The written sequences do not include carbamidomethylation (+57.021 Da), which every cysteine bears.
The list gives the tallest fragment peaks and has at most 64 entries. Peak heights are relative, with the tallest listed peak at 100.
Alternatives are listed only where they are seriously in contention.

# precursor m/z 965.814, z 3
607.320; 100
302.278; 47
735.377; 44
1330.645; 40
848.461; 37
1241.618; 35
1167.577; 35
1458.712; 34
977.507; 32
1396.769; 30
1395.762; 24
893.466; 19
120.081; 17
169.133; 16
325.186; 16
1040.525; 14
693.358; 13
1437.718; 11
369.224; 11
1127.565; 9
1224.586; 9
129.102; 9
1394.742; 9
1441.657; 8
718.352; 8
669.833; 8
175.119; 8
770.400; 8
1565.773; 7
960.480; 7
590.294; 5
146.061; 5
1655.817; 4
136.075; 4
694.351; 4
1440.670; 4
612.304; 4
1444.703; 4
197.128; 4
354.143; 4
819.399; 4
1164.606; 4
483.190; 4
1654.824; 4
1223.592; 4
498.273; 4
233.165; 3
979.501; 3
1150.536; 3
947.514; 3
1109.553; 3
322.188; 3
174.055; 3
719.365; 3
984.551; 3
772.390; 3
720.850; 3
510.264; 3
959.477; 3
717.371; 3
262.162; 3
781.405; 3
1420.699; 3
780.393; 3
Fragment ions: y5 607.320; y6 735.377; y10 1330.645; y7 848.461; b12 1241.618; y9 1167.577; y11 1458.712; y8 977.507; b9 893.466; immonium F 120.081; internal PV-CO 169.133; internal PVQ 325.186; b10 1040.525; b7 693.358; b14 1437.718; b11 1127.565; b12-NH3 1224.586; y11-NH3 1441.657; y6-NH3 718.352; b13^2 669.833; y1 175.119; b15 1565.773; y8-NH3 960.480; y5-NH3 590.294; y13 13C 1655.817; immonium Y 136.075; y11-H2O 1440.670; b12-H2O^2 612.304; internal PV 197.128; internal YW[Trp->Kynurenin] 354.143; y13-NH3^2 819.399; internal YW[Trp->Kynurenin]E 483.190; y13 1654.824; y21^2 1223.592; y9-NH3 1150.536; b11-H2O 1109.553; y2 322.188; b14^2 719.365; y11-H2O^2 720.850; y4 510.264; y8-H2O 959.477; y6-H2O 717.371; b14-NH3 1420.699; b8 780.393
Proposed peptides:
1. KASYSGVSLFSNPVQYW[Trp->Kynurenin]EIQPSTFR (90%)
PTMs: oxidation to kynurenine on W17; Calculated monoisotopic mass: 2894.4239 Da; Bonds covered: 18 of 24; Order not fixed by the main ion series: K1-Y4, S5-V7, S22-T23

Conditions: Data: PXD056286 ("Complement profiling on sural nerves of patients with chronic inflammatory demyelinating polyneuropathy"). The origin of the sample is Homo sapiens. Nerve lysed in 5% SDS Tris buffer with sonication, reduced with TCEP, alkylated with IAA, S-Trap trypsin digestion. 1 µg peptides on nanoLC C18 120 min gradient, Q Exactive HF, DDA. Recorded for this sample: material: sural nerve. Protein cleavage by trypsin. Instrument: Q Exactive HF; fragmentation: HCD.